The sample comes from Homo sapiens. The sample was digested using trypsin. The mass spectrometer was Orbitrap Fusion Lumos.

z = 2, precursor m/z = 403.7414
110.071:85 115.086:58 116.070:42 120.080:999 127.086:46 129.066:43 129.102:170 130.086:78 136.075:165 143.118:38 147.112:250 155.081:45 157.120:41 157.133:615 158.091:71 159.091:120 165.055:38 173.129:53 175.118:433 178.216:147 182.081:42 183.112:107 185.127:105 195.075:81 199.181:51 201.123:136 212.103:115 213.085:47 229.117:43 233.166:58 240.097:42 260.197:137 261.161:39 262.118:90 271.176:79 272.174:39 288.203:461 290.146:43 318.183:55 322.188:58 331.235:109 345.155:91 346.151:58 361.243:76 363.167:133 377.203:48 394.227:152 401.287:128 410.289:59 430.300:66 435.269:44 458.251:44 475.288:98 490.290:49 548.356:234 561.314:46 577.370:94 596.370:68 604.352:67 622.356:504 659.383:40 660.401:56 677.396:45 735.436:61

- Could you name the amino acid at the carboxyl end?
  Lysine, K.

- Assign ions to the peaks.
  m/z 120.080: imm(F)
m/z 129.102: y1-18
m/z 130.086: y1-17
m/z 147.112: y1
m/z 157.133: a2
m/z 185.127: b2
m/z 260.197: y2
m/z 345.155: internal FNT-18
m/z 361.243: y3
m/z 363.167: internal FNT
m/z 475.288: y4
m/z 622.356: y5
m/z 735.436: y6

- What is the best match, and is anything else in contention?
  ALFNTLK [99%]